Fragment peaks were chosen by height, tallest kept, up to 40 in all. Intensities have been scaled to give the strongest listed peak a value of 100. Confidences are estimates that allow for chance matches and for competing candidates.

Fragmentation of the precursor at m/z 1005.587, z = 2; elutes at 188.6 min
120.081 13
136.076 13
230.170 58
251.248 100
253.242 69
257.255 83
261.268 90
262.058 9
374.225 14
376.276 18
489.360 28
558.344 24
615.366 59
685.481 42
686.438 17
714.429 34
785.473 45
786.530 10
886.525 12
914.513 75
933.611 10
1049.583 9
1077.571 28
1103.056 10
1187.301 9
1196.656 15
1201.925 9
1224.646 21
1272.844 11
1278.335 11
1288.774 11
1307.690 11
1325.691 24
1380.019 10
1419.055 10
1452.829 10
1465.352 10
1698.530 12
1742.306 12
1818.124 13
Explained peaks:
| m/z | ion |
|---|---|
| 376.28 | y1 +K(tmt) |
| 489.36 | y2 +L |
| 685.48 | y4 +PV |
| 786.53 | y5 +T |
| 1452.83 | y11 |
| 374.23 | b2 +(tmt)-GS |
| 558.34 | b4 +AL |
| 615.37 | b5 +G |
| 714.43 | b6 +V |
| 785.47 | b7 +A |
| 914.51 | b8 +E |
| 1077.57 | b9 +Y |
| 1224.65 | b10 +F |
| 1325.69 | b11 +T |
| 1307.69 | b11-H2O |
| 686.44 | a6 |
| 886.53 | a8 |
| 1049.58 | a9 |
| 1196.66 | a10 |
| 120.08 | F immonium |
| 136.08 | Y immonium |
| 230.17 | intact tag |
Interpretation: (tmt)-GSALGVAEYFTPVLK(tmt) (confidence 0.99)
Formula: C89[13C]8H154N18[15N]2O25 | Calculated monoisotopic mass: 2009.1603 Da | Explained intensity: 54% | Bonds covered: 11 of 14 | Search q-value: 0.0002 | From protein: Ubiquitin-like-conjugating enzyme ATG3 (MGAL_10B008889, A0A8B6HFH4) | Position in protein: 10-24 | Organism: Mytilus galloprovincialis | Order taken from the database: G1-S2, A3-L4, P12-V13

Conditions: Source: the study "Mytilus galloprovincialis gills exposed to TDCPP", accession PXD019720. In terms of species, the sample is from Mytilus galloprovincialis. Recorded for this sample: run type: fraction series; material: gills; mixed conditions: control, solvent control (acetone) and TDCPP 10 µg/L at 7 and 28 days; extract: high pH reversed-phase peptide fraction; fraction: fraction 7. Protease for the digest: trypsin. The experiment used LTQ Orbitrap Elite as its mass spectrometer.